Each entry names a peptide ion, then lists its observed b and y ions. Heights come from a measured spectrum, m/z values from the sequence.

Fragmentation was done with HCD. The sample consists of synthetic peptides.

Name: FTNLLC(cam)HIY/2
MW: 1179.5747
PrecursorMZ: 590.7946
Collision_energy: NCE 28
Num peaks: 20
182.081 22 y(1)
249.123 85 b(2)
295.165 13 y(2)
363.166 60 b(3)
409.715 3 y(6)++
432.224 50 y(3)
443.716 19 b(7)++
466.737 8 y(7)++
476.250 29 b(4)
500.258 8 b(8)++
517.260 11 y(8)++
589.334 7 b(5)
592.255 82 y(4)
705.339 86 y(5)
749.365 3 b(6)
818.423 39 y(6)
886.424 17 b(7)
932.466 100 y(7)
999.508 7 b(8)
1033.514 32 y(8)

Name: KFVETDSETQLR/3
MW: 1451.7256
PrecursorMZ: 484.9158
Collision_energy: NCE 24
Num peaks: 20
175.119 11 y(1)
208.634 1 y(3)++
259.158 11 y(4)++
276.171 5 b(2)
288.203 19 y(2)
367.196 4 y(6)++
375.239 13 b(3)
404.198 3 b(7)++
416.262 32 y(3)
468.719 1 b(8)++
504.282 20 b(4)
517.309 100 y(4)
519.243 2 b(9)++
605.329 11 b(5)
646.352 25 y(5)
720.356 39 b(6)
733.384 21 y(6)
807.388 14 b(7)
848.411 5 y(7)
936.431 11 b(8)

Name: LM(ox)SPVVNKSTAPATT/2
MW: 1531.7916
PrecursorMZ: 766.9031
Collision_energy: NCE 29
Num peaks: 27
120.066 4 y(1)
221.113 35 y(2)
261.127 70 b(2)
292.150 3 y(3)
348.159 48 b(3)
389.203 100 y(4)
460.240 12 y(5)
544.280 10 b(5)
572.805 2 b(11)++
593.327 10 y(12)++
621.332 3 b(12)++
636.843 6 y(13)++
643.348 13 b(6)
656.850 4 b(13)++
707.374 3 b(14)++
757.391 5 b(7)
776.415 7 y(8)
885.486 8 b(8)
890.458 18 y(9)
972.518 3 b(9)
989.526 13 y(10)
1073.566 6 b(10)
1088.595 3 y(11)
1144.603 41 b(11)
1185.647 29 y(12)
1272.679 29 y(13)
1312.693 3 b(13)

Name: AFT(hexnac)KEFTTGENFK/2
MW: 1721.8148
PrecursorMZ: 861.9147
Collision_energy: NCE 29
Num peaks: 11
147.113 10 y(1)
219.113 35 b(2)
294.181 25 y(2)
408.224 32 y(3)
594.288 34 y(5)
600.798 36 y(10)++
695.336 34 y(6)
796.384 52 y(7)
943.452 74 y(8)
1072.495 100 y(9)
1200.589 27 y(10)